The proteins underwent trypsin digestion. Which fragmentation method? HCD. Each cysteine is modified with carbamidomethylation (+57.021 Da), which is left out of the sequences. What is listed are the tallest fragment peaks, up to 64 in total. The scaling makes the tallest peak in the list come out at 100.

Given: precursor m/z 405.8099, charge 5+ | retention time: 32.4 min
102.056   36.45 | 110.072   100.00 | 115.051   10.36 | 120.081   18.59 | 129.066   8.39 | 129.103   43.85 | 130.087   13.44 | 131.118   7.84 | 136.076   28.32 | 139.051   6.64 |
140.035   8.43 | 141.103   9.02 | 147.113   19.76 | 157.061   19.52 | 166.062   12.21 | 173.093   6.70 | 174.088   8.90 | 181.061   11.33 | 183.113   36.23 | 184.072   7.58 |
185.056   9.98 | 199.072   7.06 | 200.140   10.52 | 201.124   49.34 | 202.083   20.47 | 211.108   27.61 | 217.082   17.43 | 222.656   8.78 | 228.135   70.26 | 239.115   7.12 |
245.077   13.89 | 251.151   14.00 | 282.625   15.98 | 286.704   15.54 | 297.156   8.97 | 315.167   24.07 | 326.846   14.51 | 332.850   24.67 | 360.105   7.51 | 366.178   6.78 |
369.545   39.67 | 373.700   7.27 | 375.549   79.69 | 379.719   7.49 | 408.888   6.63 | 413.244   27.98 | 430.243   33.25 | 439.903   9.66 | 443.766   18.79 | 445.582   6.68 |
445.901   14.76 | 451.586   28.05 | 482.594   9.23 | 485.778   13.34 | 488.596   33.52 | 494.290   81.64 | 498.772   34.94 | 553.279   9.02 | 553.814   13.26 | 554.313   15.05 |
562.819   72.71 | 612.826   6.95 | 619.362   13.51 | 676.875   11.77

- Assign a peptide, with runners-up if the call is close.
  LNSNDEDIHTANERRLK
How sure: 99%

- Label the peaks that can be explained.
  [(147.11, "y1"), (286.70, "y4^2"), (443.77, "y7^2"), (494.29, "y8^2"), (562.82, "y9^2"), (375.55, "y9^3"), (619.36, "y10^2"), (413.24, "y10^3"), (676.88, "y11^2"), (451.59, "y11^3"), (228.14, "b2"), (315.17, "b3"), (129.10, "y1-H2O"), (130.09, "y1-NH3"), (485.78, "y8-NH3^2"), (553.81, "y9-H2O^2"), (211.11, "b2-NH3"), (297.16, "b3-H2O"), (200.14, "a2"), (173.09, "int(TA)"), (174.09, "int(NS-CO)"), (184.07, "int(NS-H2O)"), (202.08, "int(NS)"), (217.08, "int(DE-CO)"), (239.12, "int(HT)"), (245.08, "int(DE)"), (251.15, "int(IH)"), (360.11, "int(DED)"), (366.18, "int(DIH)"), (102.06, "imm(E)"), (110.07, "imm(H)"), (554.31, "y9-H2O^2 iso1")]

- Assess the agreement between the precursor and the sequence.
  From the calculated m/z, 405.8080, an error of +4.7 ppm follows.

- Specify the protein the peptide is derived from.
  Argininosuccinate lyase (ASL, P04424), residues 81 to 97.

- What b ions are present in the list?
  b2 and b3.